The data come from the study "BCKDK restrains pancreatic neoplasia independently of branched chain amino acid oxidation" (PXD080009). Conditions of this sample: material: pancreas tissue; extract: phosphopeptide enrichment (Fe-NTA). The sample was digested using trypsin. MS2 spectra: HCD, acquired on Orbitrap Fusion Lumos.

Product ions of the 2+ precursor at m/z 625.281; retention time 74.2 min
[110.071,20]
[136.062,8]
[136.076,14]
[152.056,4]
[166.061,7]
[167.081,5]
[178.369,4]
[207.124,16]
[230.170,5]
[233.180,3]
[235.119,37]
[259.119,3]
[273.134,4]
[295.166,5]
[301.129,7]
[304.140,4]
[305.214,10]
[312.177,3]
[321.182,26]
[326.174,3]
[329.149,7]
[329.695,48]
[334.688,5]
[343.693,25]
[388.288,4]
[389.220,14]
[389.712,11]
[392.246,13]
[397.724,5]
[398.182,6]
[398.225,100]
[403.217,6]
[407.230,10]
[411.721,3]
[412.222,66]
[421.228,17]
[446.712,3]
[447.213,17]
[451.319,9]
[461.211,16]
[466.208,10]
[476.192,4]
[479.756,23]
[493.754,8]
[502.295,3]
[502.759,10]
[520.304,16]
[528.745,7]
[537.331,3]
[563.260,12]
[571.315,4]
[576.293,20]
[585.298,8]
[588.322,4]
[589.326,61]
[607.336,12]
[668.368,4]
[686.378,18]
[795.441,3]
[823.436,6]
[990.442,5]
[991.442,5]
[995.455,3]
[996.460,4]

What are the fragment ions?
329.15 y2
466.21 y3
563.26 y4
392.25 b1
520.30 b2
461.21 b5²⁺
502.30 b2-H2O
589.33 b3-H3PO4
686.38 b4-H3PO4
823.44 b5-H3PO4
412.22 b5-H3PO4²⁺
493.75 b6-H3PO4²⁺
576.29 precursor-H3PO4²⁺
398.18 int PHY
110.07 imm. H
136.08 imm. Y
305.21 intact tag

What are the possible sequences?
[TMTpro]-SQS[Phospho]PHYF 0.99